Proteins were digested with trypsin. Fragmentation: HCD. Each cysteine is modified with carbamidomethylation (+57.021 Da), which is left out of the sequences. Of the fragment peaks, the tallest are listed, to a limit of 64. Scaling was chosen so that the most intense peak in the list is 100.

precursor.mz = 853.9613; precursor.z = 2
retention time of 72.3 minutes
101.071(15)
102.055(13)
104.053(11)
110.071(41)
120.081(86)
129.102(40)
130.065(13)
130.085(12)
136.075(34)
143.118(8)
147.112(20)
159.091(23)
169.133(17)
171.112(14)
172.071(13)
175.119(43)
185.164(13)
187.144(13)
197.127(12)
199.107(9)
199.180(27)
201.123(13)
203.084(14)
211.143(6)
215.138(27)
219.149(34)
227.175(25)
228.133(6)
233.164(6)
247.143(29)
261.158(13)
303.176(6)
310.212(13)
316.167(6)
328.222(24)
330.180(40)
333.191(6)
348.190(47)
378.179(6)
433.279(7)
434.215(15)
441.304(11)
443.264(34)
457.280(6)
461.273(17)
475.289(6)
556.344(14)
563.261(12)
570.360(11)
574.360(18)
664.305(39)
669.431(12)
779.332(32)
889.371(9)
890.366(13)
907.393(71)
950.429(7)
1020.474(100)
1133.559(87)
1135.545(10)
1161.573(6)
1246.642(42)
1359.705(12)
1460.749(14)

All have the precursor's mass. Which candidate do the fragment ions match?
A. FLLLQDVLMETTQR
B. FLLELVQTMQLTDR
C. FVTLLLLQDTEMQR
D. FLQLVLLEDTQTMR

Selected: C, FVTLLLLQDTEMQR. Count the b and y ions that match: 3 for A, 2 for B, 14 for C and 2 for D.

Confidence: 0.99
Peak identities: 101.07 is immonium Q, 102.06 is immonium E, 104.05 is immonium M, 120.08 is immonium F, 175.12 is y1, 187.14 is internal TL-CO, 197.13 is internal TL-H2O, 199.18 is internal LL-CO, 201.12 is internal VT, 215.14 is internal TL, 219.15 is a2, 227.18 is internal LL, 247.14 is b2, 303.18 is y2, 310.21 is internal TLL-H2O, 328.22 is internal TLL, 330.18 is b3-H2O, 348.19 is b3, 433.28 is a4, 434.22 is y3, 441.30 is internal TLLL, 443.26 is b4-H2O, 461.27 is b4, 556.34 is b5-H2O, 563.26 is y4, 574.36 is b5, 664.31 is y5, 669.43 is b6-H2O, 779.33 is y6, 889.37 is y7-H2O, 890.37 is y7-NH3, 907.39 is y7, 1020.47 is y8, 1133.56 is y9, 1246.64 is y10